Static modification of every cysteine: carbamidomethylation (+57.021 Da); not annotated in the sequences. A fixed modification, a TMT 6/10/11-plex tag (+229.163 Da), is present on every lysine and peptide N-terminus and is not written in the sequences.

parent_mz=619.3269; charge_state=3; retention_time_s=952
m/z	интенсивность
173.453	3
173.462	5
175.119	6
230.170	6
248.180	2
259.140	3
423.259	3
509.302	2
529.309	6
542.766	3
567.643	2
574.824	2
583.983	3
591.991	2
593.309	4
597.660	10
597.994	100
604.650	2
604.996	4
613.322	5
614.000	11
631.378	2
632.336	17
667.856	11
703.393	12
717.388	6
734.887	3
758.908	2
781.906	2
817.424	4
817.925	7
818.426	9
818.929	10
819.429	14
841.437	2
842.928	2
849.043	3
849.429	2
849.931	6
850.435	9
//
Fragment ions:
175.119,y1 +R
593.309,y5
423.259,b3 2+ +EKE
509.302,b5 2+ +AT
574.824,b6 2+ +M
632.336,b7 2+ +D
667.856,b8 2+ +A
717.388,b9 2+ +V
841.437,b11 2+ +M[Oxidation]T
259.140,y2-NH3
529.309,y5-CH4SO
781.906,b10-H2O 2+
597.994,prec-CH4SO 3+
613.322,prec-H2O 3+
230.170,cleaved tag
Candidate: EKEATMDAVM[Oxidation]TR
Estimated probability: 99%
Mods: oxidation on M10
Precursor mass error: +0.2 ppm
Share of listed intensity explained: 57%
Bonds covered: 7 of 11
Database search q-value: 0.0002
Stretches of unproven order: E1-E3, A4-T5, M10-T11

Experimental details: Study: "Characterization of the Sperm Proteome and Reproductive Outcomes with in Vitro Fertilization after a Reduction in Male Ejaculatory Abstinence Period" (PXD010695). The sample is from Homo sapiens. The sample: material: sperm from semen; clinical group: normal. Proteolysis was carried out with trypsin. Instrument used: Orbitrap Fusion. Fragmentation used: HCD.